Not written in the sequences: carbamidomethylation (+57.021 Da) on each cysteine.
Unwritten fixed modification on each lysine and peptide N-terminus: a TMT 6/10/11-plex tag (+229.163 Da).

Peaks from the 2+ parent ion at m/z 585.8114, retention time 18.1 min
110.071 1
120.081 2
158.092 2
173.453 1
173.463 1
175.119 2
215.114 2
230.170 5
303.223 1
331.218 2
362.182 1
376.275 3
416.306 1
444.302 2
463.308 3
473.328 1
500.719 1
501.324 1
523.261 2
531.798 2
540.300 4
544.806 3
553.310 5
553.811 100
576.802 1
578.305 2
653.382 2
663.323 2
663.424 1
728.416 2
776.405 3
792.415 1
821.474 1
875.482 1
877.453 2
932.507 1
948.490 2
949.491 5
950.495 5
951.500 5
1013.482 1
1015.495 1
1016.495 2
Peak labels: {"y_1": 175.119, "y_5": 523.261, "b_1": 331.218, "b_2": 444.302, "b_3": 501.324, "b_6": 792.415, "y_1-NH3": 158.092, "y_2-NH3": 215.114, "y_3-NH3": 362.182, "y_7-CH4SO": 663.323, "y_8-CH4SO": 776.405, "b_6-CH4SO": 728.416, "b_7-CH4SO": 875.482, "b_8-CH4SO": 932.507, "a_1": 303.223, "a_2": 416.306, "a_3": 473.328, "precursor-CH4SO 2+": 553.811, "precursor-H2O 2+": 576.802, "imm. F": 120.081, "whole tag": 230.170}
Rank 1: TLGM(ox)GSFGR [highly likely, 90%]
Formula: C47[13C]4H84N13[15N]O15S; Calculated monoisotopic mass: 1169.6066 Da; Error: +1.4 ppm; Backbone bonds with an ion: 6 of 8; Source protein: cAMP-dependent protein kinase catalytic subunit gamma (PRKACG, P22612); Position in protein: 49-57

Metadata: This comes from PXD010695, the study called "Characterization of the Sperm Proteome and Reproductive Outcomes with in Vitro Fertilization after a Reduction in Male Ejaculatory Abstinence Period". Sample species: Homo sapiens. The sample: material: sperm from semen; clinical group: normal. enzyme=trypsin. The peptide ions were fragmented by HCD; the mass spectrometer was Orbitrap Fusion.